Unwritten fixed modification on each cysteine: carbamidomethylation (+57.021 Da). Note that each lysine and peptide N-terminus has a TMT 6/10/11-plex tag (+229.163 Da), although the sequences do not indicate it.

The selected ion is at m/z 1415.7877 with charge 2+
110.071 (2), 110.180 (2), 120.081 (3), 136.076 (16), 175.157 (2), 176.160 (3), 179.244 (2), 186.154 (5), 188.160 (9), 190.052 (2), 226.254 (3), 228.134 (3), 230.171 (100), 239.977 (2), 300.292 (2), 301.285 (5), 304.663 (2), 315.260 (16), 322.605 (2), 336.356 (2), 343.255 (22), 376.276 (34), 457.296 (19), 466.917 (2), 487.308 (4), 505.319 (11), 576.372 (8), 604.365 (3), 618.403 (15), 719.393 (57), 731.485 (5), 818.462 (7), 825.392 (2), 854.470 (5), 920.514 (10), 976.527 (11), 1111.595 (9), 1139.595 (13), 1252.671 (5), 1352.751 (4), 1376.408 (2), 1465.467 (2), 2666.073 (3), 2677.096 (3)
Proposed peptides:
- INFDVTGYIVGANIETYLLEK | confident
Chemical formula: C126[13C]8H210N26[15N]2O38
Precursor mass error: +1.4 ppm
Matched intensity: 82%
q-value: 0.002
Residues the ladder does not order: T6-G7, V10-Y17
Fragment annotation: 120.081: imm F, 136.076: imm Y, 228.134: int(NI), 230.171: intact tag, 315.260: a1, 343.255: b1, 376.276: y1, 457.296: b2, 487.308: y2-H2O, 505.319: y2, 576.372: a3, 604.365: b3, 618.403: y3, 719.393: b4, 731.485: y4, 818.462: b5, 976.527: b7, 1111.595: a8, 1139.595: b8, 1252.671: b9

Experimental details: Origin (species): Mus musculus. Conditions of this sample: strain: C57BL/6 background; material: tibialis anterior muscle; health: mixed: healthy and Duchenne muscular dystrophy models; multiplexed genotypes: wild type, mdx, mdx52 (3 mice each); fraction: IEF fraction 27. For digestion, trypsin was used. Fragmentation by HCD; spectra measured on Q Exactive.